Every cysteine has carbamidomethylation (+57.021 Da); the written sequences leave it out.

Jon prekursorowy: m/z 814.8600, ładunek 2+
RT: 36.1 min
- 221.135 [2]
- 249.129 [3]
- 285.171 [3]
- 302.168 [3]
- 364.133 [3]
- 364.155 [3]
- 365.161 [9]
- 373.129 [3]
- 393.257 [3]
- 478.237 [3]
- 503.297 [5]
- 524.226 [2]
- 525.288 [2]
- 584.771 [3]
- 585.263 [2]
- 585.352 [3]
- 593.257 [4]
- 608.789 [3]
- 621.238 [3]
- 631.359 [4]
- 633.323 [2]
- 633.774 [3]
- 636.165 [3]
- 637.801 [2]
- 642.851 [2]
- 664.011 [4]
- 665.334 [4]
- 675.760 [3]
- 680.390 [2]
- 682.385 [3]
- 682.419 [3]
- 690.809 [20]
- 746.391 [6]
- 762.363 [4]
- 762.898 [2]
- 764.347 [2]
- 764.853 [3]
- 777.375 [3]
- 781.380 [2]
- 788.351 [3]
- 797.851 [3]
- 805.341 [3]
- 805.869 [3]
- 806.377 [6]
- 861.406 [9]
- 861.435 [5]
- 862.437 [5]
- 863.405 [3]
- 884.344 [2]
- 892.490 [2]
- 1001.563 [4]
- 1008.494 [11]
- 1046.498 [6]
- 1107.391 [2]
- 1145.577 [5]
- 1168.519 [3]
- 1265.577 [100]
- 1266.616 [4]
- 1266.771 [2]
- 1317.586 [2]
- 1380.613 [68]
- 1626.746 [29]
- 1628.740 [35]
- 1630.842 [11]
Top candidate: TFDPCFDDQSIQR (confidence 99%)
Calculated mass: 1627.6937 Da; Error: +7.2 ppm; Backbone bonds with an ion: 9 of 12; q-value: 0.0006; Neutral mass: 1627.705 Da; Order taken from the database: S10-R13
Ion assignments: y4 (503.297) | y5 (631.359) | y6 (746.391) | y7 (861.406) | y8 (1008.494) | y9 (1168.519) | y9 2+ (584.771) | y10 (1265.577) | y11 (1380.613) | y11 2+ (690.809) | y12 2+ (764.347) | b2 (249.129) | b3 (364.155) | b5 (621.238) | y2-H2O (285.171) | a2 (221.135) | parent-H2O 2+ (805.869) | y12 2+ M+1 (764.853) | parent-H2O 2+ M+1 (806.377)

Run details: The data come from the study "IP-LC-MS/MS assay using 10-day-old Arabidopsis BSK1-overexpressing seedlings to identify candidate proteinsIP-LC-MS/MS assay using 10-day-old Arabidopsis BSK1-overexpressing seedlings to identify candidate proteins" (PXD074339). Sample origin: Arabidopsis thaliana. Conditions of this sample: material: seedlings; time: 10 days; extract: anti-GFP immunoprecipitation. Protease for the digest: trypsin. Mass spectrometer: timsTOF Pro. Fragmentation method: CID.